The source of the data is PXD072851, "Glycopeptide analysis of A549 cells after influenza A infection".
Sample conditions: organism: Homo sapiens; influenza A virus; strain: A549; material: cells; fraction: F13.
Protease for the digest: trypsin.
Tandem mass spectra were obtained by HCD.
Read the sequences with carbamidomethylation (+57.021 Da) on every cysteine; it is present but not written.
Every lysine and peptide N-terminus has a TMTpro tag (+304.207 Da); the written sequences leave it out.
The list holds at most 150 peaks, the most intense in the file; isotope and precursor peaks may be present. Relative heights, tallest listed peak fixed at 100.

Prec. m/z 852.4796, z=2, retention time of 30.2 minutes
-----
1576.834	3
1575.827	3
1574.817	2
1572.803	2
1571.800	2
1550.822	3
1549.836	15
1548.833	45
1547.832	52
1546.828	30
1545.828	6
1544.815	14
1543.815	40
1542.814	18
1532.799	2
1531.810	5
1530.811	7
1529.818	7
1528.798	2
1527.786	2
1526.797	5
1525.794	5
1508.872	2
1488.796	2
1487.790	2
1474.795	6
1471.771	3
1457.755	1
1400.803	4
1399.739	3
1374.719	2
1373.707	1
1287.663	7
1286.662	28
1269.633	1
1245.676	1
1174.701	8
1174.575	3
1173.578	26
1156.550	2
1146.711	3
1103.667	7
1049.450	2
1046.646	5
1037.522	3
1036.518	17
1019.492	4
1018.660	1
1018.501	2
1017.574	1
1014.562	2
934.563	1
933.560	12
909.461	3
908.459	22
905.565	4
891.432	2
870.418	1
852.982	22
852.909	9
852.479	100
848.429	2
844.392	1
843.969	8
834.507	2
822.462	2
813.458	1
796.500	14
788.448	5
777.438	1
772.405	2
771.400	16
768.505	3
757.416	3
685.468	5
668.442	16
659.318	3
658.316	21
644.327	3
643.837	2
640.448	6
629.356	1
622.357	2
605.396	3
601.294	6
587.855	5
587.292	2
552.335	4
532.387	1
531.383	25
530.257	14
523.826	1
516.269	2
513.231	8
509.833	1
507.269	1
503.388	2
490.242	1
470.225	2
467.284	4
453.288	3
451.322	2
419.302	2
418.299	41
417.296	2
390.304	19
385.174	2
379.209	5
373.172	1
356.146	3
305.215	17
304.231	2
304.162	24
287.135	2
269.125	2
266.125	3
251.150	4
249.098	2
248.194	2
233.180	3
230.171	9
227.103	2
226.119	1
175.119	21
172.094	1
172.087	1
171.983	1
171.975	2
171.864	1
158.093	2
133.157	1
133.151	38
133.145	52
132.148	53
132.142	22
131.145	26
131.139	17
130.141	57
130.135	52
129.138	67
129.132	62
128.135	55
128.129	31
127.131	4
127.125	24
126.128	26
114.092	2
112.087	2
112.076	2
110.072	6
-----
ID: ILHQHLGAPEER
How sure: confident
Modifications: only the fixed ones
Theoretical neutral mass: 1702.9439 Da
Error: +0.4 ppm
Backbone bonds with an ion: 10 of 11
From protein: Myoferlin (MYOF, Q9NZM1)
Precursor neutral mass: 1702.945 Da
Order not shown by the fragments: P9-E10
Interpreted peaks: 852.479 = p++, 129.138 = reporter, 129.132 = reporter, 130.141 = reporter, 128.135 = reporter, 132.148 = reporter, 130.135 = reporter, 133.145 = reporter, 418.299 = b1+, 133.151 = reporter, 128.129 = reporter, 1286.662 = y11+, 126.128 = reporter, 131.145 = reporter, 1173.578 = y10+, 531.383 = b2+, 127.125 = reporter, 304.162 = y2+, 908.459 = y8+, 852.982 = p++ isotope, 132.142 = reporter, 175.119 = y1+, 658.316 = y6+, 390.304 = a1+, 131.139 = reporter, 1036.518 = y9+, 305.215 = whole tag, 771.400 = y7+, 668.442 = b3+, 796.500 = b4+, 530.257 = y4+, 933.560 = b5+, 843.969 = p-NH3++, 1174.701 = b8+, 513.231 = y4-NH3+, 1103.667 = b7+, 1287.663 = y11+ isotope, 640.448 = a3+, 601.294 = y5+, 110.072 = Imm-H, 379.209 = LHQ internal, 1046.646 = b6+, 587.855 = b8++, 905.565 = a5+, 1019.492 = y9-NH3+, 552.335 = b7++, 127.131 = reporter, 251.150 = LH internal, 1400.803 = b10+, 1174.575 = y10+ isotope, 1037.522 = y9+ isotope, 1146.711 = a8+, 909.461 = y8+ isotope, 266.125 = HQ internal, 768.505 = a4+, 356.146 = PEE internal, 659.318 = y6+ isotope, 891.432 = y8-NH3+, 227.103 = PE internal, 1018.501 = y9-H2O+, 287.135 = y2-NH3+, 503.388 = a2+, 112.087 = Imm-R-NH3, 516.269 = LHQH internal, 1156.550 = y10-NH3+, 419.302 = b1+ isotope, 587.292 = y10++, 158.093 = y1-NH3+, 643.837 = y11++, 772.405 = y7+ isotope, 133.157 = reporter, 1269.633 = y11-NH3+, 934.563 = b5+ isotope, 226.119 = GAP internal, 532.387 = b2+ isotope, 523.826 = b6++